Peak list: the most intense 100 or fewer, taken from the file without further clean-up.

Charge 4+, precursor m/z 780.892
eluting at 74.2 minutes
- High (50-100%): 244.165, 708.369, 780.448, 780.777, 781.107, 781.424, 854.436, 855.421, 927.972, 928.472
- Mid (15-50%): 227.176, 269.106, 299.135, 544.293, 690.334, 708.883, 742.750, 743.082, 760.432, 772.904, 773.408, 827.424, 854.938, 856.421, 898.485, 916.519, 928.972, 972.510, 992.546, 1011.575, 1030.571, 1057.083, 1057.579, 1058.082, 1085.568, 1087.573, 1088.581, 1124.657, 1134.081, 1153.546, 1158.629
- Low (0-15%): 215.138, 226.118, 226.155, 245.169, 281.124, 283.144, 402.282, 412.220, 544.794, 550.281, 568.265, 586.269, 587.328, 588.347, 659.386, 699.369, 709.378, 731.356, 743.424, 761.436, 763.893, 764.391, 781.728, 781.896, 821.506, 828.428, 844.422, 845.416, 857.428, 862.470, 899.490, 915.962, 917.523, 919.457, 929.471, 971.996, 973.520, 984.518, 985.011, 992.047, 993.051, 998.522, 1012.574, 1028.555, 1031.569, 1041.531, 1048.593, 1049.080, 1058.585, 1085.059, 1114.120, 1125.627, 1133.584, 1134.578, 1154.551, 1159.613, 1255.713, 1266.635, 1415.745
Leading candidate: MHPALSAFPSNIFYEGSLQNGVTAADRVK, 0.99
Modifications: none | Elemental formula: C139H214N38O42S | Bonds covered: 17 of 28 | Source protein: Regulator of nonsense transcripts 1 (Upf1, Q9EPU0) | Position in protein: 710-738 | Measured neutral mass: 3119.539 Da | Order not shown by the fragments: M1-H2, P3-L5, S6-F8, G16-L18, G21-V22, A25-D26, R27-K29
Peaks accounted for: b8 (855.421), y17^2+ (927.972), y17^2+ iso1 (928.472), y16^2+ (854.436), y16^2+ iso1 (854.938), y17^2+ iso2 (928.972), y7 (760.432), b8 iso1 (856.421), b2 (269.106), y15^2+ (772.904), y10 (1030.571), y15^2+ iso1 (773.408), y9 (916.519), b11 (1153.546), b7-18 (690.334), y21^2+ iso1 (1134.081), a8 (827.424), internal PSN (299.135), y20^2+ iso1 (1085.568), y11 (1158.629), y21^2+ (1133.584), y19^2+ (1041.531), y10 iso1 (1031.569), y3 (402.282), b8 iso2 (857.428), b11 iso1 (1154.551), y6 (659.386), y7 iso1 (761.436), y14 (1415.745), internal PSN-18 (281.124), y17^2+ iso3 (929.471), y14-18^2+ (699.369), y21^2+ iso2 (1134.578), y5 (588.347), a8 iso1 (828.428), y18^2+ (984.518), y9 iso1 (917.523), y18^2+ iso1 (985.011), b12 (1266.635), b5 (550.281), b11-18^2+ (568.265), y20^2+ (1085.059), y17-17^2+ (919.457), y15-18^2+ (763.893), internal PSNI (412.220), y15-18^2+ iso1 (764.391)
Likely co-fragmented peptide: ILEDDLKAIIKPQYVDQIPK (3+, m/z 780.45): b2 (227.176), y2 (244.165), b5 (586.269), y7 (862.470), b8 (898.485), b9 (1011.575), y9 (1087.573), b10 (1124.657)

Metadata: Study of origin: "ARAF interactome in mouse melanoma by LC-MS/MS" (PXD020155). The origin of the sample is Mus musculus. Sample details: strain: NRAS-mutated mouse melanoma cells; material: cultured melanoma cells; medium: HAM F-12 with 10% fetal bovine serum; extract: anti-ARAF immunoprecipitation, on-bead tryptic digest. The protein sample was treated with trypsin for digestion. Fragmentation: HCD; instrument: Q Exactive HF-X.